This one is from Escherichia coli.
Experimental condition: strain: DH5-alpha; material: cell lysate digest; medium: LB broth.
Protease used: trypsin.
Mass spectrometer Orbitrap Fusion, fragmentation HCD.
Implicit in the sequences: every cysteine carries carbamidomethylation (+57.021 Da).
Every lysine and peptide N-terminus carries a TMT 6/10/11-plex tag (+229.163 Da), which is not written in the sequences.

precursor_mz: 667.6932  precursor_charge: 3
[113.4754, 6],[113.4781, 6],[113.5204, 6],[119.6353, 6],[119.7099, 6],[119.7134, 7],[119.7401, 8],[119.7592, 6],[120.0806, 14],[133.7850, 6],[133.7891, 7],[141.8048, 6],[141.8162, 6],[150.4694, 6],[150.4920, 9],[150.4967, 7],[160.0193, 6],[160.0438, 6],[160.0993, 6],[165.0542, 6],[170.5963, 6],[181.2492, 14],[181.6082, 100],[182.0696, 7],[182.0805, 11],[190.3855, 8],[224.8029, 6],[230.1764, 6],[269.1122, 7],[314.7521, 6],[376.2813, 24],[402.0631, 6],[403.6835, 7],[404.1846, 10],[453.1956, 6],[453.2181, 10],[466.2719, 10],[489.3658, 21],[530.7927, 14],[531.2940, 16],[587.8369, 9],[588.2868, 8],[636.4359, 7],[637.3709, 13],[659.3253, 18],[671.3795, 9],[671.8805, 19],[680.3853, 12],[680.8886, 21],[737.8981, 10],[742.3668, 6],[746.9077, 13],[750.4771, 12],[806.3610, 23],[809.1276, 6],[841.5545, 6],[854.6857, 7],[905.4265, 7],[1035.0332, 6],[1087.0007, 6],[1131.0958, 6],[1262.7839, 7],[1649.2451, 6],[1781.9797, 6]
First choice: QDDAM[Oxidation]VAFQNFIK - 0.99
Bonds covered: 8 of 12 | Organism: Escherichia coli | Precursor neutral mass: 2000.058 Da
What each peak is:
ion	m/z
y1	376.2813
b5	806.3610
y2	489.3658
y9++	671.8805
b4	659.3253
immonium F	120.0806
y4	750.4771
b3	588.2868
b6	905.4265
y3	636.4359
b5-CH4SO	742.3668